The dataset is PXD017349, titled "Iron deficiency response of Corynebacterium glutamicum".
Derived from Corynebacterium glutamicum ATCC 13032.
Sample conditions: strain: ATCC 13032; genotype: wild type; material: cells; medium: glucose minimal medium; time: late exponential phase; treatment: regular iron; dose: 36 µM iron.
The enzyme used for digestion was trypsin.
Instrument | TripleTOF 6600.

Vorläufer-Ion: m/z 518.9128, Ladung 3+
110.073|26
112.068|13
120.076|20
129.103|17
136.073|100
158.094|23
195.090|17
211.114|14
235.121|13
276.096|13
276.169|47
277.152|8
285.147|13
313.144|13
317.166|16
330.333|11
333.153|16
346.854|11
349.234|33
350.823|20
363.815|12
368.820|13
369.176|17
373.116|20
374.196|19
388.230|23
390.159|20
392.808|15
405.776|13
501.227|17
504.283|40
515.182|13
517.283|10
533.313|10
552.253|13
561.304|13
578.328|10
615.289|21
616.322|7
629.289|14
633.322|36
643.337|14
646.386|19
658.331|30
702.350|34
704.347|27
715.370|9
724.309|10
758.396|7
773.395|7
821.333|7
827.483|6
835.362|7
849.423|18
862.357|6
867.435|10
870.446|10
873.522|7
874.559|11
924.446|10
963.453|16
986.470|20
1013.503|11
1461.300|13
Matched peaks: 276.169 is y2; 504.283 is y4; 633.322 is y5; 317.166 is y5++; 704.347 is y6; 867.435 is y7; 924.446 is y8; 276.096 is b2; 158.094 is y1-NH3; 849.423 is y7-H2O; 373.116 is b3-NH3; 136.073 is imm(Y)
What it could be:
#1 QM[+15.9949]NQLGYAEVETR | high
Modifications: oxidation on M2
Calculated monoisotopic mass: 1553.7144 Da
Backbone bonds with an ion: 7 of 12
Measured neutral mass: 1553.717 Da
Order not fixed by the main ion series: Q1-M2, N3-L5, V10-E11, T12-R13